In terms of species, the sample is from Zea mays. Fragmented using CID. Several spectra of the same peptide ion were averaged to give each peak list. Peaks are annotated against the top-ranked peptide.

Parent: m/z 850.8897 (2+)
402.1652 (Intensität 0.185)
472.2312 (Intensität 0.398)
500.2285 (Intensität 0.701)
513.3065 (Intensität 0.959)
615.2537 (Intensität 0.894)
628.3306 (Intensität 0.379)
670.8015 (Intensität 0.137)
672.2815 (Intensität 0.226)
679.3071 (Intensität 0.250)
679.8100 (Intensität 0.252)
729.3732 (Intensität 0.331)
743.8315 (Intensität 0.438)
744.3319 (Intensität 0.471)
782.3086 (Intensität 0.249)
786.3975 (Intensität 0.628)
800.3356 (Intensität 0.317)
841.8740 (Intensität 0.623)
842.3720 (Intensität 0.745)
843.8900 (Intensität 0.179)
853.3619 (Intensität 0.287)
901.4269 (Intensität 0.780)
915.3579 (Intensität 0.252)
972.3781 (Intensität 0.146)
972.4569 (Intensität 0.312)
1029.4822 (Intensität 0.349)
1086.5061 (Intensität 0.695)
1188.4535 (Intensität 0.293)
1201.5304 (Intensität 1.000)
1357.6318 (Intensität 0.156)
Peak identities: 472.2312 = a5; 500.2285 = b5; 513.3065 = y4; 615.2537 = b6; 628.3306 = y5; 670.8015 = y14-NH3++; 672.2815 = b7; 679.3071 = y14++; 679.8100 = y14++ 13C; 729.3732 = y6; 743.8315 = y15++; 744.3319 = y15++ 13C; 782.3086 = b9-H2O; 786.3975 = y7; 800.3356 = b9; 841.8740 = parent-H2O++; 842.3720 = parent-NH3++; 901.4269 = y8; 915.3579 = b10; 972.3781 = b11; 972.4569 = y9; 1029.4822 = y10; 1086.5061 = y11; 1188.4535 = b13; 1201.5304 = y12; 1357.6318 = y14
Putative peptide: VDEGVDGGADGTDPLQR
Conf.: 0.99
Mods: none
Explained intensity: 95%
Cleavages seen: 11 of 16
Order not shown by the fragments: V1-D2, G4-V5, P14-R17